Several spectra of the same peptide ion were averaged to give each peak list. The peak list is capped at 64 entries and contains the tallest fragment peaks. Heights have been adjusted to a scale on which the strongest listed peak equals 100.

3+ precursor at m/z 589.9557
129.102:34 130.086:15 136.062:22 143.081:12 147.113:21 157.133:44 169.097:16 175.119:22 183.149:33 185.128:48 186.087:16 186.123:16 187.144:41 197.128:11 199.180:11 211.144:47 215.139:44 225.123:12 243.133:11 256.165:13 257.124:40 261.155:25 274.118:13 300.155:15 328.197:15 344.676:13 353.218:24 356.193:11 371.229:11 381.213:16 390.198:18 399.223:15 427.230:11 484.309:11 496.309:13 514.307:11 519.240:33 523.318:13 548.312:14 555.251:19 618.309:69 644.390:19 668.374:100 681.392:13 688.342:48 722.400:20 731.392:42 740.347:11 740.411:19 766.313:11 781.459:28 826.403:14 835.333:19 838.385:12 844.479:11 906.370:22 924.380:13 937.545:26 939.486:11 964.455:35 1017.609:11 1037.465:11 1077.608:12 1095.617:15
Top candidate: ERAS(+79.97)EISALIVEEGGK
How sure: high
Modified residues: phosphorylation on S4
Formula: C71H123N20O30P
Calculated mass: 1766.8452 Da
Bond coverage: 8 of 15
From protein: Lactaldehyde dehydrogenase (aldA, P25553)
Species: Escherichia coli
Order not fixed by the main ion series: E1-I6, S7-A8
Assigned peaks:
- y(1)-H2O, 129.102
- y(1)-NH3, 130.086
- y(1), 147.113
- y(2)-H2O, 186.123
- y(3), 261.155
- y(4), 390.198
- y(5), 519.240
- b(5)-H3PO4, 555.251
- y(6), 618.309
- y(7), 731.392
- b(6), 766.313
- b(8)-H3PO4, 826.403
- b(7)-H2O, 835.333
- y(8), 844.479
- b(8)-H2O, 906.370
- b(8), 924.380
- b(9)-H3PO4, 939.486
- b(9), 1037.465

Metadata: Species sampled: Escherichia coli. Ions fragmented via HCD.